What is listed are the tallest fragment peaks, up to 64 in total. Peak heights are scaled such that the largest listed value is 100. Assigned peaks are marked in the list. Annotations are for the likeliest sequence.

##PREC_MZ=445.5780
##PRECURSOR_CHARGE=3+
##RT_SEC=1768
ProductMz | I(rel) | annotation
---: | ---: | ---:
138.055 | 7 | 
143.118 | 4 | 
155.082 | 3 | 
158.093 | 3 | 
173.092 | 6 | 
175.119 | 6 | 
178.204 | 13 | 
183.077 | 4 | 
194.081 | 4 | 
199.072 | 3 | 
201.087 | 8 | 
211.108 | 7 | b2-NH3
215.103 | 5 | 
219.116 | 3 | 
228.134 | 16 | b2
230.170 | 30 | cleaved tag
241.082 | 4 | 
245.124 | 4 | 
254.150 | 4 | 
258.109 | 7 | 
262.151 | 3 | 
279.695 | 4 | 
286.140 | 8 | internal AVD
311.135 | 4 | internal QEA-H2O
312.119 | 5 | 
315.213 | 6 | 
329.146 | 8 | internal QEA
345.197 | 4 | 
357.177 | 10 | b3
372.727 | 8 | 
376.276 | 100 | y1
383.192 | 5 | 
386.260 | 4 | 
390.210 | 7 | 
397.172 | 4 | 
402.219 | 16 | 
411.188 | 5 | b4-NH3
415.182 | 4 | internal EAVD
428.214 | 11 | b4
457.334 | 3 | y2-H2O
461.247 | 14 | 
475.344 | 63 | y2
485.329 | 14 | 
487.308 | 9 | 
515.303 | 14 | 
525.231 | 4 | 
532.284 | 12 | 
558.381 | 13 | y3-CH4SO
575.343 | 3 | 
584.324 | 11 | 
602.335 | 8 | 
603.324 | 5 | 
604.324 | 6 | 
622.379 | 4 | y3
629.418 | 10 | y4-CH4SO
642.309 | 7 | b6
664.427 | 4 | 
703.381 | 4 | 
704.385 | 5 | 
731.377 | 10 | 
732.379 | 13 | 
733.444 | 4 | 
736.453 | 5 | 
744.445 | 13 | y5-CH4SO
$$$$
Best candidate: VQEAVDAM[Oxidation]VK[TMT6plex] - 99%
Modifications: oxidation on M8 and a TMT 6/10/11-plex tag on K10 | Chemical formula: C54[13C]4H100N13[15N]O19S | Monoisotopic mass: 1333.7114 Da | Explained intensity: 51% | Cleavages seen: 7 of 9 | Protein's organism: Mus musculus | Stretches of unproven order: V1-Q2, V5-D6

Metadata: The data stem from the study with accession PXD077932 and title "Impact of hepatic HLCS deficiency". Sample origin: Mus musculus. Protein cleavage by trypsin. Acquisition details: instrument Orbitrap Fusion Lumos, fragmentation HCD.